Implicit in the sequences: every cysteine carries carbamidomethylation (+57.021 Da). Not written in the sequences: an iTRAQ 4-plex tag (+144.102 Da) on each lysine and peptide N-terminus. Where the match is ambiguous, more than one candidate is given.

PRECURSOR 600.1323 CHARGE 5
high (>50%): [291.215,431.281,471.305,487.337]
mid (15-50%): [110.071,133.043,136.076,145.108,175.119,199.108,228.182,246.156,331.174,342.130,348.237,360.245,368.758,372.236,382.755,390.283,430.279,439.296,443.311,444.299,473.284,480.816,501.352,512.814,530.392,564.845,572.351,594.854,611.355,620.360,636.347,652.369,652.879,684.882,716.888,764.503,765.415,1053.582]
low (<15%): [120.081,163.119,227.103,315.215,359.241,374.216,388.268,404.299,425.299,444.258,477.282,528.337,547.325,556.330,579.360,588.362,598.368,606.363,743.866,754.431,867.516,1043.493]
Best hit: IKPHLM(ox)SQEVPEDWDKQPVK (99%)
PTMs: oxidation on M6
Chemical formula: C124[13C]12H218N32[15N]4O37S
Calculated monoisotopic mass: 2995.6288 Da
Precursor error: -1.2 ppm
Explained intensity: 46%
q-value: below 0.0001
Order not fixed by the main ion series: I1-K2, P3-H4, W14-D15, K16-Q17
Annotated peaks:
y1: 291.215
y2: 390.283
y3: 487.337
y5²⁺: 444.299
y7²⁺: 594.854
y8²⁺: 652.369
y9²⁺: 716.888
y10²⁺: 765.415
b2: 530.392
b4: 764.503
b4²⁺: 382.755
b5²⁺: 439.296
b6²⁺: 512.814
b7²⁺: 556.330
b8²⁺: 620.360
b9²⁺: 684.882
y4-NH3: 598.368
b7-H2O²⁺: 547.325
b8-H2O²⁺: 611.355
int(PE-CO): 199.108
int(PE): 227.103
int(PED): 342.130
imm. H: 110.071
whole tag: 145.108

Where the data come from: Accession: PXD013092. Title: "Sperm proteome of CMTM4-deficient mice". Sample: Mus musculus. Protein digestion was performed with trypsin. Acquired on Q Exactive.